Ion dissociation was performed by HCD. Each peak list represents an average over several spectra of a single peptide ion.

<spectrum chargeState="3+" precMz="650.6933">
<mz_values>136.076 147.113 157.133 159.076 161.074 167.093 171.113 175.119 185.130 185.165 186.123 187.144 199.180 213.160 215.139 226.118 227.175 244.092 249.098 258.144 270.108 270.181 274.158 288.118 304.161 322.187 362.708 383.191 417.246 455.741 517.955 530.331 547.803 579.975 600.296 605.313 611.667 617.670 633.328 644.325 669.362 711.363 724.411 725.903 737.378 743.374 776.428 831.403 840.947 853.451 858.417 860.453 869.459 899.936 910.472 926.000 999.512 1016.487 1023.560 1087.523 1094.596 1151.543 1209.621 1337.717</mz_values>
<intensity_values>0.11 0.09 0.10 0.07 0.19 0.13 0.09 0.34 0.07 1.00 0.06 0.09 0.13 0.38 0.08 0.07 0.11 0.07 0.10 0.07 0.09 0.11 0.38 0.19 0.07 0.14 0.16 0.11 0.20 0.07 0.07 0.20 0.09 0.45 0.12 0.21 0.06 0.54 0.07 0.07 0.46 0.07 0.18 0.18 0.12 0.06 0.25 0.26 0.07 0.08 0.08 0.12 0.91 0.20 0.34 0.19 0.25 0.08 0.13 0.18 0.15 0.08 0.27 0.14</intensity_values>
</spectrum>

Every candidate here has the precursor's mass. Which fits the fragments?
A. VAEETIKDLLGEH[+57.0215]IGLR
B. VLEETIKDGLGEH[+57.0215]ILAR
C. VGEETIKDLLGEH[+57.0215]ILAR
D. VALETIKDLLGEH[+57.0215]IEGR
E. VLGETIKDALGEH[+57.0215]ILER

Option E, VLGETIKDALGEH[+57.0215]ILER. Per candidate, the matched b and y ions number 4 for A, 5 for B, 2 for C, 3 for D and 23 for E.

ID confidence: high, 99%
Fragment assignments:
a2 185.17
y15^2 869.46
y16^3 617.67
y11^2 669.36
y15^3 579.98
b2 213.16
y7 910.47
y1 175.12
y10 1209.62
y13^2 776.43
y10^2 605.31
y4 530.33
y3 417.25
internal GET 288.12
y16^2 926.00
y5 724.41
y12^2 725.90
y5^2 362.71
y9 1094.60
y11 1337.72
internal IL-28 199.18
y8 1023.56
y15-18^2 860.45
internal IL 227.18
b3 270.18
internal AL-28 157.13
internal GET-18 270.11
internal LG 171.11
y9^2 547.80
internal TI-28 187.14
internal TI 215.14
y6 853.45
y7^2 455.74
y2 304.16
y14^2 840.95
internal AL 185.13